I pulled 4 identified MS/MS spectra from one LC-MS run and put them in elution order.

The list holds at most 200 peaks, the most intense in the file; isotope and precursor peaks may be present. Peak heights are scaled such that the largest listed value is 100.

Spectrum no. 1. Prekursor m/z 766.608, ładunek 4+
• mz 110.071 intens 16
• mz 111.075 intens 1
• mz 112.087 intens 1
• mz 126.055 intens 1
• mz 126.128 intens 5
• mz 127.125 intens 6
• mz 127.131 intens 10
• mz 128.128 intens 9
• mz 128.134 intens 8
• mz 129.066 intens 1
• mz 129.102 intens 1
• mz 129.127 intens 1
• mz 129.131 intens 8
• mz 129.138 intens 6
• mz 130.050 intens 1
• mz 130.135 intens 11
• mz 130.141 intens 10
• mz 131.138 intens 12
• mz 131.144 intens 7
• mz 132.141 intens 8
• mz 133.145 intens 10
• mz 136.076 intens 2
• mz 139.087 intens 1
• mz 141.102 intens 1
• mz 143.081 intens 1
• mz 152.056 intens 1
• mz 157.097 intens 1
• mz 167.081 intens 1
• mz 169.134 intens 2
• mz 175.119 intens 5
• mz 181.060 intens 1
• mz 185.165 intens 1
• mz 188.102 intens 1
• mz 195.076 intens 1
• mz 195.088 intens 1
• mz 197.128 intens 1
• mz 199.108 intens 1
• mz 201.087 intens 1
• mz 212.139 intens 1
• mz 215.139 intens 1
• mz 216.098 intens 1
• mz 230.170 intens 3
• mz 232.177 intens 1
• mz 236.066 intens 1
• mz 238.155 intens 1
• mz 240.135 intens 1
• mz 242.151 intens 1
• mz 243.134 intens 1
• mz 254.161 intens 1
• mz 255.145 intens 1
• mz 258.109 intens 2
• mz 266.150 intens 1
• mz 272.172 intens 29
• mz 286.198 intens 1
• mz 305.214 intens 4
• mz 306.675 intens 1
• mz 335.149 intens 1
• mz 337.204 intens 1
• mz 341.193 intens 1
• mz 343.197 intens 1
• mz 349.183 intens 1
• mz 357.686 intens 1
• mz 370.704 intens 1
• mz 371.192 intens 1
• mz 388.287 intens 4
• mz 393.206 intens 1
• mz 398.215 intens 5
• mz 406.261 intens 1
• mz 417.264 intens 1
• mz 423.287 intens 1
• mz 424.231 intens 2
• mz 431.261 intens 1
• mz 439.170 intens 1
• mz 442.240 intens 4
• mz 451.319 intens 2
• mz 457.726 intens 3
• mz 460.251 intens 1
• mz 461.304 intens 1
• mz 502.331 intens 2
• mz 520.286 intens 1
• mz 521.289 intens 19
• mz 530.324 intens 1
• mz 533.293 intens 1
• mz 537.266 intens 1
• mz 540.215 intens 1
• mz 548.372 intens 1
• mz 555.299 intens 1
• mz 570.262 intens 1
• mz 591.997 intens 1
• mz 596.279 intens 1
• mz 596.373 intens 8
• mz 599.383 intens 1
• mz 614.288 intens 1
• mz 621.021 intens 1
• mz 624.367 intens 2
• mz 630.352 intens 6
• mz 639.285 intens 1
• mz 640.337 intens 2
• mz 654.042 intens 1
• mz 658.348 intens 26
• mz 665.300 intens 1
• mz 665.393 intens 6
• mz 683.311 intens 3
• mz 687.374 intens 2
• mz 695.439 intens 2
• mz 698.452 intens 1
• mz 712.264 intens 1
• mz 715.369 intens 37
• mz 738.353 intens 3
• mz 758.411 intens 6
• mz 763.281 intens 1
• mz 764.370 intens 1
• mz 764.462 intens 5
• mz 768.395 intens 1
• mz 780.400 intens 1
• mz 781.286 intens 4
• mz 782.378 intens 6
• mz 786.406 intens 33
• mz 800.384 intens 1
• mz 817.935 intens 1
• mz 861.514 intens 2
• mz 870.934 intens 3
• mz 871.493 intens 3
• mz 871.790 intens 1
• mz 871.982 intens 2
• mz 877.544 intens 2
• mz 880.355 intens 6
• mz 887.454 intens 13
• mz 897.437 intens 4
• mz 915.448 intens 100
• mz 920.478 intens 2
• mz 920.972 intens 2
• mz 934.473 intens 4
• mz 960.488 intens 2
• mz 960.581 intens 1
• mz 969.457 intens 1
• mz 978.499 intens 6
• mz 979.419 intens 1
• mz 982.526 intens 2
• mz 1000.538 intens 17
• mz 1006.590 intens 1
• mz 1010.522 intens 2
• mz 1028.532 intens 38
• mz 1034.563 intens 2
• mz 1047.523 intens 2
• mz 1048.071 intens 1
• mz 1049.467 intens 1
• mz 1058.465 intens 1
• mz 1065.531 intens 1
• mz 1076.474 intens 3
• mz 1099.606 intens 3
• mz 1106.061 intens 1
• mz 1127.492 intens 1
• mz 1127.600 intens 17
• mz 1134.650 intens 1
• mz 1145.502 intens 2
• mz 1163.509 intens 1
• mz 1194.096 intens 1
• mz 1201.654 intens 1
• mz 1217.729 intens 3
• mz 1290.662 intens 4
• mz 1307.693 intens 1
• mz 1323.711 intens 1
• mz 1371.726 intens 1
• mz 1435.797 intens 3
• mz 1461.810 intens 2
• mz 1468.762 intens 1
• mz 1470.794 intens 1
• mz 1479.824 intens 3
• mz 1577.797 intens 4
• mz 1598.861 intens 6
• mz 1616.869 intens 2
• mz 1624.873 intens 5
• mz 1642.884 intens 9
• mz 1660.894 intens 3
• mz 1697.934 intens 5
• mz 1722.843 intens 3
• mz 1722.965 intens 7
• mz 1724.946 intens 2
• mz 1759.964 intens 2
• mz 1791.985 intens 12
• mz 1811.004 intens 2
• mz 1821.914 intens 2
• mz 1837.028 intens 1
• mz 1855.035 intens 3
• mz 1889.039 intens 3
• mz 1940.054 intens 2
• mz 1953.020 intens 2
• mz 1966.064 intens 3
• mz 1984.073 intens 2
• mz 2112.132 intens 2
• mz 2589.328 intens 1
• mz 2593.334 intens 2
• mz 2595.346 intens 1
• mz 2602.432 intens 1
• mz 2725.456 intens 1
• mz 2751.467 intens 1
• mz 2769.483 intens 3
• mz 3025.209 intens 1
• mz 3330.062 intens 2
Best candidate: (tmtpro)-TDHGAEIVYK(tmtpro)S(ph)PVVS(ph)GDTS(ph)PR [fairly high, 90%]; (tmtpro)-TDHGAEIVYK(tmtpro)S(ph)PVVS(ph)GDT(ph)SPR [very low, 10%]
Share of listed intensity explained: 73%
Order not fixed by the main ion series: S11-S15, G16-D17
Fragment matches for the leading candidate: immonium H = 110.071, immonium H iso1 = 111.075, immonium R-17 = 112.087, reporter = 126.128, reporter = 127.125, reporter = 127.131, reporter = 128.128, reporter = 128.134, GA internal = 129.066, reporter = 129.127, reporter = 129.131, reporter = 129.138, reporter = 130.135, reporter = 130.141, reporter = 131.138, reporter = 131.144, reporter = 132.141, reporter = 133.145, immonium Y = 136.076, PV-28 internal = 169.134, y1 = 175.119, HG internal = 195.088, PV internal = 197.128, AE internal = 201.087, EI-28 internal = 215.139, EI internal = 243.134, y2-18 = 254.161, y2-17 = 255.145, GAE internal = 258.109, y2 = 272.172, intact tag = 305.214, y3-98 = 341.193, b4-18^2 = 349.183, GAEI internal = 371.192, b1 = 406.261, y3 = 439.170, y4-98 = 442.240, b2 = 521.289, y4 = 540.215, b8-18^2 = 555.299, YK(tmtpro) internal = 596.373, y6-98 = 614.288, a3 = 630.352, b3-18 = 640.337, b3 = 658.348, a4 = 687.374, VYK(tmtpro) internal = 695.439, y6 = 712.264, b4 = 715.369, a5 = 758.411, b5-18 = 768.395, y7-98 = 781.286, b5 = 786.406, y8-98 = 880.355, a6 = 887.454, b6-18 = 897.437, b6 = 915.448, y14-98^2 = 969.457, y9-98 = 979.419, a7 = 1000.538, b7-18 = 1010.522, b7 = 1028.532, y10-98 = 1076.474, a8 = 1099.606, b8 = 1127.600, b9 = 1290.662, b10 = 1722.965, b11-98 = 1791.985, b12-98 = 1889.039

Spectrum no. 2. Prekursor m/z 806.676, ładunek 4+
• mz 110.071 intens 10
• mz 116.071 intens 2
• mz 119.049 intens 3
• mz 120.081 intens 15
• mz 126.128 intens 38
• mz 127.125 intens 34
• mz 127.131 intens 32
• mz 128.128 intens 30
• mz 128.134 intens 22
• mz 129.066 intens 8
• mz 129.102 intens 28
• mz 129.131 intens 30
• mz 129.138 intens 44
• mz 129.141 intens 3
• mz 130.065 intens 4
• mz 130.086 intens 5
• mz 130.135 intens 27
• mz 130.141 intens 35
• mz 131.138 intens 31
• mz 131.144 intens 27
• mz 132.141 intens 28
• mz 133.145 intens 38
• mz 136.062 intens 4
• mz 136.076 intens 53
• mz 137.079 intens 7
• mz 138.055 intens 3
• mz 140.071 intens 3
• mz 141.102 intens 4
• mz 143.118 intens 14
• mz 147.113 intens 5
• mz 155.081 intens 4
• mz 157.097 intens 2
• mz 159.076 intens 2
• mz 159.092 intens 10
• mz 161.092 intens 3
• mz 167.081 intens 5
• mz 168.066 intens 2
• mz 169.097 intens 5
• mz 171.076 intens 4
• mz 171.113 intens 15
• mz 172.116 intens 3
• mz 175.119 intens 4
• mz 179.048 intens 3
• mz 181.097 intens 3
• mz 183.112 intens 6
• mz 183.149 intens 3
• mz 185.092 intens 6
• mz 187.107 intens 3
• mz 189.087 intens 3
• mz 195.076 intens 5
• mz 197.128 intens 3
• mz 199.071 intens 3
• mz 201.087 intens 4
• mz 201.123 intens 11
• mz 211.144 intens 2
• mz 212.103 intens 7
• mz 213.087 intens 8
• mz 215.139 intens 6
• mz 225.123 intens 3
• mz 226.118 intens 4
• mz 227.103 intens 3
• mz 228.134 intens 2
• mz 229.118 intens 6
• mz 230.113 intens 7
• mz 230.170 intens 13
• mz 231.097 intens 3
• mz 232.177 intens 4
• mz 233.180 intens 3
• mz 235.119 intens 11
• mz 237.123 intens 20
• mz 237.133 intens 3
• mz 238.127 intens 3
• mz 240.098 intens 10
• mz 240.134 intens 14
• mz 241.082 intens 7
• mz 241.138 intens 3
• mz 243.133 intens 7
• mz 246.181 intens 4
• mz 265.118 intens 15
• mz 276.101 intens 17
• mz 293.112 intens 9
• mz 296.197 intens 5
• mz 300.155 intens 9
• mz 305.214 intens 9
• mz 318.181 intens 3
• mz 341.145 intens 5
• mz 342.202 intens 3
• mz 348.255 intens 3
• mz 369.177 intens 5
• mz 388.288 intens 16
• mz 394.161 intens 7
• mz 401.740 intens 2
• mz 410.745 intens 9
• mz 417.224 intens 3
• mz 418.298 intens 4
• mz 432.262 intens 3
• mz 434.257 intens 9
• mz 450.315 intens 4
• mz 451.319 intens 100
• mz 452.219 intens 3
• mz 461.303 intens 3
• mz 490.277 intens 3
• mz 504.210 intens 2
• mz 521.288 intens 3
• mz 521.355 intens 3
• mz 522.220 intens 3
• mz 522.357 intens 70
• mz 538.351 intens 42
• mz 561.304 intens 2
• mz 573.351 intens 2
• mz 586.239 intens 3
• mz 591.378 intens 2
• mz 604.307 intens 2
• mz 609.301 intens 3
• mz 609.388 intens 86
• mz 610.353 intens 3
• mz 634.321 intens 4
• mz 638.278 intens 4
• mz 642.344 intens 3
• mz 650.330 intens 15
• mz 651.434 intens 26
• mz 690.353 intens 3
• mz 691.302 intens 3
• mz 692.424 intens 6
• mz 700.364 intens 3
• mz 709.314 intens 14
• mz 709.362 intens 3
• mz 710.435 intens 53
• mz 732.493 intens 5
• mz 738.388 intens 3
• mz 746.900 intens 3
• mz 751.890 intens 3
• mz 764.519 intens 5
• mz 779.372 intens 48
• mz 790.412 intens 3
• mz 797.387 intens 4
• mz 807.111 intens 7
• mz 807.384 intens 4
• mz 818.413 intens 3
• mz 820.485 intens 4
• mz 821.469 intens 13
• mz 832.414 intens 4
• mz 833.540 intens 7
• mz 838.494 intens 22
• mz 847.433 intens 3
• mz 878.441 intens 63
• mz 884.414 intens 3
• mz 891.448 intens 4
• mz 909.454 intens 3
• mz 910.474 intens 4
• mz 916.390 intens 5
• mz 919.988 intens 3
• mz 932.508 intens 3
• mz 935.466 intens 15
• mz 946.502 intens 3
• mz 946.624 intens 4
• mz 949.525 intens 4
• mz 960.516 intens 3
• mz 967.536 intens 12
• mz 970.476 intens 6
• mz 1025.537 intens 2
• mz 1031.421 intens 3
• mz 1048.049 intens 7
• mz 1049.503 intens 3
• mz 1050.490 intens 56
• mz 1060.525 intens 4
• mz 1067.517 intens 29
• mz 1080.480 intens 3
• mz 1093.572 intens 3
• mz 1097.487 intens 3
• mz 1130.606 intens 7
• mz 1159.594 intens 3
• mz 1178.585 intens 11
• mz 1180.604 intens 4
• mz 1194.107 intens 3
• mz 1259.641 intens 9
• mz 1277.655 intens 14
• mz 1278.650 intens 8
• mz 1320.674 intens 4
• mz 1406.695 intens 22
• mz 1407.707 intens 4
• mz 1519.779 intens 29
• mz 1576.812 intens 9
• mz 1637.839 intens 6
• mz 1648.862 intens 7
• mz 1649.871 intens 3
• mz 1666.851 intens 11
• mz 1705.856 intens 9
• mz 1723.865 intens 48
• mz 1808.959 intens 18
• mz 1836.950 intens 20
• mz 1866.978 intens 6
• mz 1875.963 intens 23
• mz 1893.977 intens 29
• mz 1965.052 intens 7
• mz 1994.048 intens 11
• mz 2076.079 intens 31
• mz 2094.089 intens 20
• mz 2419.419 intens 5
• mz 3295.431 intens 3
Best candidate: ESEEVGDK(tmtpro)VELFGLGVTYEQTSAK(tmtpro) [high, 98%]
Share of listed intensity explained: 62%
Source protein: Microtubule-associated protein 2 (Map2, P15146)
Protein positions: 982-1005
Order not fixed by the main ion series: E1-K8, V16-T17
Fragment matches: immonium F = 120.081, reporter = 126.128, reporter = 127.125, reporter = 127.131, reporter = 128.128, reporter = 128.134, VG-28 internal = 129.102, reporter = 129.131, reporter = 129.138, reporter = 129.141, reporter = 130.135, reporter = 130.141, reporter = 131.138, reporter = 131.144, reporter = 132.141, reporter = 133.145, immonium Y = 136.076, immonium Y iso1 = 137.079, GL-28 internal = 143.118, VG internal = 157.097, SA internal = 159.076, GL internal = 171.113, GL internal iso1 = 172.116, VT-18 internal = 183.112, a2 = 189.087, b2-18 = 199.071, VT internal = 201.123, QT-18 internal = 212.103, EL-28 internal = 215.139, EL-18 internal = 225.123, GLG internal = 228.134, EV internal = 229.118, QT internal = 230.113, TY-28 internal = 237.123, TY-28 internal iso1 = 238.127, EL internal = 243.133, TY internal = 265.118, YE internal = 293.112, intact tag = 305.214, LFG internal = 318.181, VEL internal = 342.202, TYE internal = 394.161, y5-18^2 = 410.745, y1 = 451.319, TYEQ internal = 522.220, y2 = 522.357, y3-18 = 591.378, y3 = 609.388, y4-18 = 692.424, y4 = 710.435, y5-18 = 820.485, y5-17 = 821.469, y5 = 838.494, b14-17^2 = 910.474, y6-18 = 949.525, y6 = 967.536, y7 = 1130.606, b8 = 1178.585, b9-18 = 1259.641, b9 = 1277.655, b9 iso1 = 1278.650, b10 = 1406.695, b10 iso1 = 1407.707, b11 = 1519.779, b12 = 1666.851, b13-18 = 1705.856, b13 = 1723.865, a14 = 1808.959, b14 = 1836.950, b15-18 = 1875.963, b15 = 1893.977, b17-18 = 2076.079, b17 = 2094.089

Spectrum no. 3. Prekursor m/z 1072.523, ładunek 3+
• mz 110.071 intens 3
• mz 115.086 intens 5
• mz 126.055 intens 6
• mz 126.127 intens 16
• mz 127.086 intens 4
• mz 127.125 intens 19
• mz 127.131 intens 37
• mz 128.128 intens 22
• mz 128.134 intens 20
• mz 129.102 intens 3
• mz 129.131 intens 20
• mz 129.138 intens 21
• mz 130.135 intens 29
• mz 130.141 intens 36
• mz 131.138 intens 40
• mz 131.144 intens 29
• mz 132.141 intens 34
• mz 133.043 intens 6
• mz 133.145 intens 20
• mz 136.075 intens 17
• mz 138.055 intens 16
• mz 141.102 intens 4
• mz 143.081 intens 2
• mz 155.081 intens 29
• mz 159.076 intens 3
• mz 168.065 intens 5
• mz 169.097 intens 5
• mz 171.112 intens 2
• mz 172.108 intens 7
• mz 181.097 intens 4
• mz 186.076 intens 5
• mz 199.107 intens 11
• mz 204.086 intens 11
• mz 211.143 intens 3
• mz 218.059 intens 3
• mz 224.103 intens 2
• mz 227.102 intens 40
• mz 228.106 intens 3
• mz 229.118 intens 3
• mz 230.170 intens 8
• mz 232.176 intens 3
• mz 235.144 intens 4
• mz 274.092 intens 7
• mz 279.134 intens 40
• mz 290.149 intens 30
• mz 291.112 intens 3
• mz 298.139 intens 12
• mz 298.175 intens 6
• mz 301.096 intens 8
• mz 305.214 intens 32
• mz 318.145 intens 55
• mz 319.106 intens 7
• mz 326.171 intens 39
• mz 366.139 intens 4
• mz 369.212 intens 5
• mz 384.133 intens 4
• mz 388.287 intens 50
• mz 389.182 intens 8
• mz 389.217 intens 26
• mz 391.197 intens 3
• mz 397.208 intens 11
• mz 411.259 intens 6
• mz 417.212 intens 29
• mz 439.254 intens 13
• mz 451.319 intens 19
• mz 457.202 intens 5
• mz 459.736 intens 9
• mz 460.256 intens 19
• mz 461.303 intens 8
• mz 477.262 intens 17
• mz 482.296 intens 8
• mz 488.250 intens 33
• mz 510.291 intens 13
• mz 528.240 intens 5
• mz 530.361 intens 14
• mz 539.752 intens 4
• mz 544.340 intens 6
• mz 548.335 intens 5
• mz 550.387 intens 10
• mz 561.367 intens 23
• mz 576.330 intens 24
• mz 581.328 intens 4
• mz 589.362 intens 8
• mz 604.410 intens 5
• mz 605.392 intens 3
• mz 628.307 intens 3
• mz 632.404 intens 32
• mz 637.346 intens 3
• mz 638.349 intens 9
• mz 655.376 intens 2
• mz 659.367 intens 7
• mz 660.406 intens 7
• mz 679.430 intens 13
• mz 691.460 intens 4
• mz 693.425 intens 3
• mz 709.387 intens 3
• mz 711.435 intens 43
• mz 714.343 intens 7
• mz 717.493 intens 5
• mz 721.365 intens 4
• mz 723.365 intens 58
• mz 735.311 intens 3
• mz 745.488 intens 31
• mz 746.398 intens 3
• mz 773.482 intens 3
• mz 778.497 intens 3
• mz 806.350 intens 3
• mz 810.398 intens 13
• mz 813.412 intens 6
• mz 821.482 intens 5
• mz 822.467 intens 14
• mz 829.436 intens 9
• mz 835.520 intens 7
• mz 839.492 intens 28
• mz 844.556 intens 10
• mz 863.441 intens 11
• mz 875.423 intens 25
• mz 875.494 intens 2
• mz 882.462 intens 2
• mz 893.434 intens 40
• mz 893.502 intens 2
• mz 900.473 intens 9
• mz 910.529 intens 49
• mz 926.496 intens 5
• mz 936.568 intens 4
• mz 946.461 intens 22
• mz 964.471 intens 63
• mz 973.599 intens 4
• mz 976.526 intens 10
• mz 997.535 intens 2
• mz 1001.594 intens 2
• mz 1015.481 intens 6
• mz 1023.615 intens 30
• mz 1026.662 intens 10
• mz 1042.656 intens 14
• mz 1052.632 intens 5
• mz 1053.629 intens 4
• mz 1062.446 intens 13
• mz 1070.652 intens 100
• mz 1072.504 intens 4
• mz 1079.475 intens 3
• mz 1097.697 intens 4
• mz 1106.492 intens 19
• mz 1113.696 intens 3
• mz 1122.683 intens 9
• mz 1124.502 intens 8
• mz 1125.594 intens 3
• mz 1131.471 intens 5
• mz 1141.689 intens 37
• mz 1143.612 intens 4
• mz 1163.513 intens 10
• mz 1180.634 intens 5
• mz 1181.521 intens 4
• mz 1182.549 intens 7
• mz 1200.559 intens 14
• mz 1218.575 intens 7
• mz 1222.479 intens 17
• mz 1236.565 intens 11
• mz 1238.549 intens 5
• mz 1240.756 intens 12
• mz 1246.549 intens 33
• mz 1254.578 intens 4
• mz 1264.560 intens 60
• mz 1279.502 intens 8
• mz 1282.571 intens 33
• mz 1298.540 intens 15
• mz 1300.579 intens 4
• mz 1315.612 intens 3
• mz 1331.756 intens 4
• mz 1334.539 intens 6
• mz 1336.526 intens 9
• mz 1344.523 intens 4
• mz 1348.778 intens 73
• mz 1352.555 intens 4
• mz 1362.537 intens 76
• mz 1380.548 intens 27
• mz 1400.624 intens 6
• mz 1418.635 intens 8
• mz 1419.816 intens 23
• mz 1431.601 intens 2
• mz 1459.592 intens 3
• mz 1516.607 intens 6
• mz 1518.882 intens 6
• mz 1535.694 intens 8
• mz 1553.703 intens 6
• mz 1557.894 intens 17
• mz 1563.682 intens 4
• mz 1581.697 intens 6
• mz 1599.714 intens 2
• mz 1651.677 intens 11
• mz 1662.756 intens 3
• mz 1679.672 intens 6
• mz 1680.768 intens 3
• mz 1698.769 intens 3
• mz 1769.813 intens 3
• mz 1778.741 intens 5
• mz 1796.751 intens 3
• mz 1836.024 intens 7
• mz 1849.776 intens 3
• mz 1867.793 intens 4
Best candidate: (tmtpro)-GDVM(ox)ST(ph)AC(cam)GTPGYVAPEVLAQK(tmtpro)PY [fairly high, 90%]; (tmtpro)-GDVM(ox)S(ph)TAC(cam)GTPGYVAPEVLAQK(tmtpro)PY [very low, 10%]
Share of listed intensity explained: 56%
Source protein: calcium/calmodulin-dependent protein kinase (Camk1d, A6JLY7)
Protein positions: 175-198
Order not fixed by the main ion series: G1-D2, T6-A7, P11-Y13, P16-E17, P23-Y24
Fragment matches for the leading candidate: reporter = 126.127, reporter = 127.125, reporter = 127.131, reporter = 128.128, reporter = 128.134, reporter = 129.131, reporter = 129.138, reporter = 130.135, reporter = 130.141, reporter = 131.138, reporter = 131.144, reporter = 132.141, immonium C(cam) = 133.043, reporter = 133.145, immonium Y = 136.075, y2 = 279.134, APE internal = 298.139, C(cam)GT-18 internal = 301.096, intact tag = 305.214, PGY internal = 318.145, C(cam)GT internal = 319.106, PEV internal = 326.171, GYVA internal = 391.197, VAPE internal = 397.208, PGYV internal = 417.212, PEVL internal = 439.254, b2 = 477.262, PGYVA internal = 488.250, PEVLA internal = 510.291, a3 = 548.335, b3 = 576.330, AQK(tmtpro) internal = 632.404, PEVLAQ internal = 638.349, b4-64 = 659.367, y3-18 = 693.425, y3 = 711.435, b4 = 723.365, LAQK(tmtpro) internal = 745.488, b5-64 = 746.398, b5 = 810.398, y4-18 = 821.482, y4-17 = 822.467, y4 = 839.492, b6-98 = 893.434, y5-17 = 893.502, y5 = 910.529, b7-98 = 964.471, y6 = 1023.615, b7 = 1062.446, y7 = 1122.683, b8-98 = 1124.502, b9-98 = 1181.521, b8 = 1222.479, b9 = 1279.502, b10-98 = 1282.571, y9-17 = 1331.756, y9 = 1348.778, a10 = 1352.555, b10-18 = 1362.537, b10 = 1380.548, y10 = 1419.816, b11-18 = 1459.592, b12-18 = 1516.607, y11 = 1518.882, b13-98 = 1599.714, b13-18 = 1679.672, b14-98 = 1698.769, b15-98 = 1769.813, b14-18 = 1778.741, b14 = 1796.751, y14 = 1836.024, b15-18 = 1849.776, b15 = 1867.793

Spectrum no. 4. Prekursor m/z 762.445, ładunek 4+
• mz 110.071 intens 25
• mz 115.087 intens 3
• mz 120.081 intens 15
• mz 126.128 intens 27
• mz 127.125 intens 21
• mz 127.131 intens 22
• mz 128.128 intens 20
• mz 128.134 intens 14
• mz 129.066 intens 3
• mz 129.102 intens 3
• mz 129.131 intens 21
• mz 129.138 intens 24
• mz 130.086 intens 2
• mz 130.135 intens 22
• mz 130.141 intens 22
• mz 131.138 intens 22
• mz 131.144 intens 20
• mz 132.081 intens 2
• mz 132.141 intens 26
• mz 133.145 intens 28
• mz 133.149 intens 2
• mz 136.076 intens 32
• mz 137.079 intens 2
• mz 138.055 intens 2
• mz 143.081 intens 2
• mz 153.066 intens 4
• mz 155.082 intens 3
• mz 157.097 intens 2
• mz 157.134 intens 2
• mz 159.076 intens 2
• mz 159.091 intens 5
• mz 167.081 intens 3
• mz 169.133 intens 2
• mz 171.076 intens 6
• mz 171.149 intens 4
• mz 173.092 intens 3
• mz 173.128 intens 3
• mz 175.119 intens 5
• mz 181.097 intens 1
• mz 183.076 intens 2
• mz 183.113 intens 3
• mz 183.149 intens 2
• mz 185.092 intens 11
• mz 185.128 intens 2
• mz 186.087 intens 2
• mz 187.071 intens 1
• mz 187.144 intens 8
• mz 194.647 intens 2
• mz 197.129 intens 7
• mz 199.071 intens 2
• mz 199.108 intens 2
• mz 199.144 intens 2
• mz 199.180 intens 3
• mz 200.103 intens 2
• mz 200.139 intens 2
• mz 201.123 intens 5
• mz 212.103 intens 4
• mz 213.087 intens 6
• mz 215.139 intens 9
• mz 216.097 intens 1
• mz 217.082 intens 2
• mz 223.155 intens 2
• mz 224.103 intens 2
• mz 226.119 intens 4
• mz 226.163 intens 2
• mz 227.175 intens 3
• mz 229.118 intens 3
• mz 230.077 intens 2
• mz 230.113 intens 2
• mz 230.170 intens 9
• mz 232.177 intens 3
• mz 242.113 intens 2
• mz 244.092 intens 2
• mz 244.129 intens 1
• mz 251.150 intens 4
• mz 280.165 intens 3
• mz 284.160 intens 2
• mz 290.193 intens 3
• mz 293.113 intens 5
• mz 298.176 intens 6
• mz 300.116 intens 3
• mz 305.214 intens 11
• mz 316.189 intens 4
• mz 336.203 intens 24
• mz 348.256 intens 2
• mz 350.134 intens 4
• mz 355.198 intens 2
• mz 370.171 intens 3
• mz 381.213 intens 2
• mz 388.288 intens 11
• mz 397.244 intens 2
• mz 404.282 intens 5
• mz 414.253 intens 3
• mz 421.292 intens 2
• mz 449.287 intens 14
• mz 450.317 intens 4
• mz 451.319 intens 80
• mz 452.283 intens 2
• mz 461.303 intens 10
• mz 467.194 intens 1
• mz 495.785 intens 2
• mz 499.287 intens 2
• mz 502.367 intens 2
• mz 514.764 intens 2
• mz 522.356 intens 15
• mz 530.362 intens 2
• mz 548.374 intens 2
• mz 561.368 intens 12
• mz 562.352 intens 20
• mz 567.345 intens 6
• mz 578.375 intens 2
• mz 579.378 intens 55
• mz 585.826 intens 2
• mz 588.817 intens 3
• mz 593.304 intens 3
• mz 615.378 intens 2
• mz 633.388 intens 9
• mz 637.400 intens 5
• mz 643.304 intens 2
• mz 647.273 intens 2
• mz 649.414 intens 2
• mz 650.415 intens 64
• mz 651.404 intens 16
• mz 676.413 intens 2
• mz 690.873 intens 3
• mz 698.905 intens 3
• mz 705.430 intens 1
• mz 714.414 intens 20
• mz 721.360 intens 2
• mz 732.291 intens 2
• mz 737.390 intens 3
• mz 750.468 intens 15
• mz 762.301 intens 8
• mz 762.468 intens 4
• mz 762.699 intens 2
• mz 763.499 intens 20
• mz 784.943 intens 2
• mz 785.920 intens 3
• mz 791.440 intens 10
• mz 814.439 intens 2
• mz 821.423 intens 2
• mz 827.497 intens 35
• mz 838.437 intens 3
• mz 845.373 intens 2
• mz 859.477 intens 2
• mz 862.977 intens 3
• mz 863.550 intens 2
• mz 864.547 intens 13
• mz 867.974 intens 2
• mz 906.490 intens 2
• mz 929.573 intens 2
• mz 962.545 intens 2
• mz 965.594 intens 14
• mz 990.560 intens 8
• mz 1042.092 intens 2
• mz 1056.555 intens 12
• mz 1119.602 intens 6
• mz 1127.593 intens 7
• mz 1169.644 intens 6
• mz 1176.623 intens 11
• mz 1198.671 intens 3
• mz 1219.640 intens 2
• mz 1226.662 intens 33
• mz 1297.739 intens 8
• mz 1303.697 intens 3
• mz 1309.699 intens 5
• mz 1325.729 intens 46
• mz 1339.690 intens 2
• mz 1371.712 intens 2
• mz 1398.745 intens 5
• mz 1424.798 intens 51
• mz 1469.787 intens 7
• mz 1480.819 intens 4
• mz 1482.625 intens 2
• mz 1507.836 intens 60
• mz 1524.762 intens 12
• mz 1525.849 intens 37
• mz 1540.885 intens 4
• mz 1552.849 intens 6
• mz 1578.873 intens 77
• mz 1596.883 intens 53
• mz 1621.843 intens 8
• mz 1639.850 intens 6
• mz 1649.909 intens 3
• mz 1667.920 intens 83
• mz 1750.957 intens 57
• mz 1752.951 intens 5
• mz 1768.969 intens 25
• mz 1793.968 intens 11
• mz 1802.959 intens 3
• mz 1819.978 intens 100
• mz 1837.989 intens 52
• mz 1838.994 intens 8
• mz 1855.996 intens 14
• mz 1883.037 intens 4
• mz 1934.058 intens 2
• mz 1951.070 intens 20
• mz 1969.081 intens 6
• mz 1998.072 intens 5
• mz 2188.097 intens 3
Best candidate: VVHLLNDQHLGVVTAATSLITTLAQK(tmtpro) [high, 99%]
Share of listed intensity explained: 68%
Source protein: AP-2 complex subunit alpha-2 (Ap2a2, P18484)
Protein positions: 192-217
Order not fixed by the main ion series: L5-N6, Q8-H9, T22-L23
Fragment matches: immonium H = 110.071, AA-28 internal = 115.087, reporter = 126.128, reporter = 127.125, reporter = 127.131, reporter = 128.128, reporter = 128.134, GV-28 internal = 129.102, reporter = 129.131, reporter = 129.138, reporter = 130.135, reporter = 130.141, reporter = 131.138, reporter = 131.144, reporter = 132.141, reporter = 133.145, reporter = 133.149, AA internal = 143.081, TA-18 internal = 155.082, GV internal = 157.097, LA-28 internal = 157.134, a2 = 171.149, TA internal = 173.092, VT-28 internal = 173.128, VT-18 internal = 183.113, LA internal = 185.128, IT-28 internal = 187.144, IT-18 internal = 197.129, b2 = 199.144, LL-28 internal = 199.180, AQ internal = 200.103, VT internal = 201.123, IT internal = 215.139, DQ-28 internal = 216.097, HL-28 internal = 223.155, TAA-18 internal = 226.119, y1^2 = 226.163, LL internal = 227.175, ND internal = 230.077, DQ internal = 244.092, TAA internal = 244.129, HL internal = 251.150, y2^2 = 290.193, ITT-18 internal = 298.176, intact tag = 305.214, ITT internal = 316.189, b3 = 336.203, a4 = 421.292, b4 = 449.287, y1 = 451.319, y2-18 = 561.368, y2-17 = 562.352, y2 = 579.378, y3-17 = 633.388, y3 = 650.415, b6 = 676.413, b7 = 791.440, y5 = 864.547, y6 = 965.594, b9 = 1056.555, b10 = 1169.644, a11 = 1198.671, b11 = 1226.662, a12 = 1297.739, b12 = 1325.729, b13 = 1424.798, b14-18 = 1507.836, b14 = 1525.849, b15-18 = 1578.873, b15 = 1596.883, b16-18 = 1649.909, b16 = 1667.920, b17-18 = 1750.957, b17 = 1768.969, b18-18 = 1837.989, b18-18 iso1 = 1838.994, b18 = 1855.996, b19-18 = 1951.070, b19 = 1969.081

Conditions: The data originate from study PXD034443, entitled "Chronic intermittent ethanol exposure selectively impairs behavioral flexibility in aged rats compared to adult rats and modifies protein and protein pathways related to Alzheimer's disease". The origin of the sample is Rattus norvegicus. Recorded for this sample: material: hippocampus; time: young adult (8 weeks old at start); extract: phosphopeptide enrichment; tmt mix: ethanol gavage and water gavage rats; fraction: 3. The protease here was trypsin. MS/MS acquired on Q Exactive HF.